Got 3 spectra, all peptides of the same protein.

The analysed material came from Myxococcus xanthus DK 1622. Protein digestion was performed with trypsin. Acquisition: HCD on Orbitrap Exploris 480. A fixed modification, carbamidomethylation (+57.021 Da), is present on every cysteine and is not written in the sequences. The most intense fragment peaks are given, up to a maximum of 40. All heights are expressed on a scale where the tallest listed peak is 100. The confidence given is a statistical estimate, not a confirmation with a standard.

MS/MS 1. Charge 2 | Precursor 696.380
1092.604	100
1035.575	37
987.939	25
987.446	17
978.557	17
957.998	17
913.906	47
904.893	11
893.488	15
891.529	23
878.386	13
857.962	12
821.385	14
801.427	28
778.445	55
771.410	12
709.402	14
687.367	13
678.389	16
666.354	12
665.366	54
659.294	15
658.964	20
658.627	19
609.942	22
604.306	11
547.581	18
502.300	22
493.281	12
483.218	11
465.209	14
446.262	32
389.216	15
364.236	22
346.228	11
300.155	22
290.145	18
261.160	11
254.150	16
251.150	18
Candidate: EGIGGSLLYLVDR (99%)
Marked peaks: y2 at 290.145, b3 at 300.155, y3 at 389.216, y7 2+ at 446.262, b6-H2O at 483.218, y4 at 502.300, y5 at 665.366, precursor-H2O 2+ at 687.367, b8-H2O at 709.402, y6 at 778.445, y7 at 891.529, y8 at 978.557, y9 at 1035.575, y10 at 1092.604

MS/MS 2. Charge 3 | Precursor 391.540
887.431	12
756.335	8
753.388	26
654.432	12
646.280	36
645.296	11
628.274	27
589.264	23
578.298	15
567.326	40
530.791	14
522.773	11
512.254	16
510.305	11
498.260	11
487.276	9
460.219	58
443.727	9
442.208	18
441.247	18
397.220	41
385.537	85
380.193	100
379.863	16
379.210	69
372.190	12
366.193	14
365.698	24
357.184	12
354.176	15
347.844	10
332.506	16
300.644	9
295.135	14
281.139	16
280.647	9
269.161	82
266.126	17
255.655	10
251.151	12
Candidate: QYKGEGIQHL (99%)
Marked peaks: y2-H2O at 251.151, y4 2+ at 255.655, int. QH at 266.126, y2 at 269.161, b5-NH3 2+ at 295.135, int. KGEG at 372.190, y3-H2O at 379.210, y3-NH3 at 380.193, precursor-H2O 3+ at 385.537, y3 at 397.220, y8 2+ at 441.247, b8-H2O 2+ at 443.727, b4-NH3 at 460.219, y4 at 510.305, b9-H2O 2+ at 512.254, y9 2+ at 522.773, y5 at 567.326, b5-NH3 at 589.264, b6-H2O at 645.296, b6-NH3 at 646.280, y7 at 753.388, b8-NH3 at 887.431

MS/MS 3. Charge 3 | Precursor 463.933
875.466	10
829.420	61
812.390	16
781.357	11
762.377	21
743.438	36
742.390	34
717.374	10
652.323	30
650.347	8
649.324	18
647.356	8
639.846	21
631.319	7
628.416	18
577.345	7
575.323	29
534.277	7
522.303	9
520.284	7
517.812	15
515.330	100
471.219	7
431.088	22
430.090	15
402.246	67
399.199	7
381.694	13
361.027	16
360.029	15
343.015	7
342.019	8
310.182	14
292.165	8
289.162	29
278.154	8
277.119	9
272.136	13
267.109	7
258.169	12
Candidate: YKQGGIN(+0.98)LLINR (99%)
Marked peaks: y4 2+ at 258.169, y2-NH3 at 272.136, y2 at 289.162, b2 at 292.165, b7 2+ at 381.694, y3 at 402.246, y4 at 515.330, b5 at 534.277, y5 at 628.416, b6 at 647.356, y6 at 743.438, b7 at 762.377, b8 at 875.466

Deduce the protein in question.
4-hydroxyphenylpyruvate dioxygenase (hppD, Q1D8M0).

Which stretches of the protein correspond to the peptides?
YKQGGINLLINR (50-61), EGIGGSLLYLVDR (118-130), QYKGEGIQHL (233-242).

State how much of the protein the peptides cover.
10% of the sequence (35 out of 354 residues).